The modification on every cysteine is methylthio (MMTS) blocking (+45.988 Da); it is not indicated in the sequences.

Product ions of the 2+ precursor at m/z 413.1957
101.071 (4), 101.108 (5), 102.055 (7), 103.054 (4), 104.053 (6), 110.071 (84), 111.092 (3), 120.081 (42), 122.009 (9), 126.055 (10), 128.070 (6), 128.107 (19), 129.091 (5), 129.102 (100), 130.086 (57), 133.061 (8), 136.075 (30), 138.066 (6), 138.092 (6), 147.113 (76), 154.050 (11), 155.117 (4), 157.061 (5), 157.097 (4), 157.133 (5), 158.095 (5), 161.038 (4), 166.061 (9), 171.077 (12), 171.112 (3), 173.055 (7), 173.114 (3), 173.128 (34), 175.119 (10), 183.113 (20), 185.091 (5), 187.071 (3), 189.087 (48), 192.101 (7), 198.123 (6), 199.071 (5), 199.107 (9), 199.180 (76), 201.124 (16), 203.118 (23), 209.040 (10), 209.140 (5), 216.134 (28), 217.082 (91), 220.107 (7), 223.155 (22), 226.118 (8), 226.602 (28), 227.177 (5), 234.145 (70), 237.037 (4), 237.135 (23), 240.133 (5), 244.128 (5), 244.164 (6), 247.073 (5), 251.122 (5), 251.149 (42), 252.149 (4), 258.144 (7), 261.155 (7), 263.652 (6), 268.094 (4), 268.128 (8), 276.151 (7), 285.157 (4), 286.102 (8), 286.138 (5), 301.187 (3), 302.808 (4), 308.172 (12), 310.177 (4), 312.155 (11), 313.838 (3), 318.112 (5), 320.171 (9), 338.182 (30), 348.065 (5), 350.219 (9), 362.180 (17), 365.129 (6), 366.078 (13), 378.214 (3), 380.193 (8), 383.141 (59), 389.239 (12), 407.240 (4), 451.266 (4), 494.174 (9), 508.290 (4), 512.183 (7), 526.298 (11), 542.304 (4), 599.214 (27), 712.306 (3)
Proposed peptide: IISECSK, confident
Calculated monoisotopic mass: 824.3772 Da
Mass error: -0.4 ppm
Backbone bonds with an ion: 6 of 6
Measured neutral mass: 824.377 Da
Peak assignments: 147.113 [y1]; 234.145 [y2]; 383.141 [y3]; 512.183 [y4]; 599.214 [y5]; 712.306 [y6]; 227.177 [b2]; 129.102 [y1-H2O]; 130.086 [y1-NH3]; 216.134 [y2-H2O]; 365.129 [y3-H2O]; 494.174 [y4-H2O]; 199.180 [a2]; 366.078 [SEC internal]; 101.108 [imm K]; 102.055 [imm E]

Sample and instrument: Sample from Homo sapiens. Sample conditions: strain: HEK293T; material: whole-cell lysate; extract: none (whole-cell digest); pool: Control-PEROXO and HA-PEROXO cells combined, high pH fractionated. Proteolysis: trypsin. Note that the instrument was Q Exactive HF-X.